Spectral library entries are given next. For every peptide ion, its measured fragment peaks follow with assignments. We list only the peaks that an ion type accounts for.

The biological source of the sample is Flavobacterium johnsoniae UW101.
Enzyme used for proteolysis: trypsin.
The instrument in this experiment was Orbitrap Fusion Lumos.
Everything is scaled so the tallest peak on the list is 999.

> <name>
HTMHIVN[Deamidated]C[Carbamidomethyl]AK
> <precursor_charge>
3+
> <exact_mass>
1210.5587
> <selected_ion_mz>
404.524
129.101|438 [y1-H2O+] 130.085|234 [y1-NH3+]
133.042|92 [immonium C(cam)] 147.112|297 [y1+]
185.164|116 [internal IV-CO] 200.138|98 [y2-H2O+]
204.079|67 [internal C[Carbamidomethyl]A-CO] 213.159|57 [internal IV]
215.102|50 [internal VN[Deamidated]] 218.149|414 [y2+]
221.102|64 [b2-H2O+] 223.154|114 [internal HI-CO]
232.074|60 [internal C[Carbamidomethyl]A] 239.113|611 [b2+]
241.111|106 [internal MH-CO] 248.068|108 [internal N[Deamidated]C[Carbamidomethyl]-CO]
251.149|77 [internal HI] 254.109|342 [b4++]
269.105|72 [internal MH] 276.064|285 [internal N[Deamidated]C[Carbamidomethyl]]
310.651|170 [b5++] 347.100|163 [internal N[Deamidated]C[Carbamidomethyl]A]
352.142|201 [b3-H2O+] 370.153|448 [b3+]
375.132|162 [internal VN[Deamidated]C[Carbamidomethyl]] 378.179|680 [y3+]
417.699|84 [b7++] 421.711|74 [y7++]
446.168|63 [internal VN[Deamidated]C[Carbamidomethyl]A] 475.195|57 [y4-H2O+]
476.180|92 [y4-NH3+] 479.216|466 [a4+]
483.236|56 [internal TMHI] 489.201|269 [b4-H2O+]
493.206|999 [y4+] 507.211|905 [b4+]
592.273|776 [y5+] 602.284|72 [b5-H2O+]
620.295|122 [b5+] 705.356|138 [y6+]
//
Posterior probability: 99%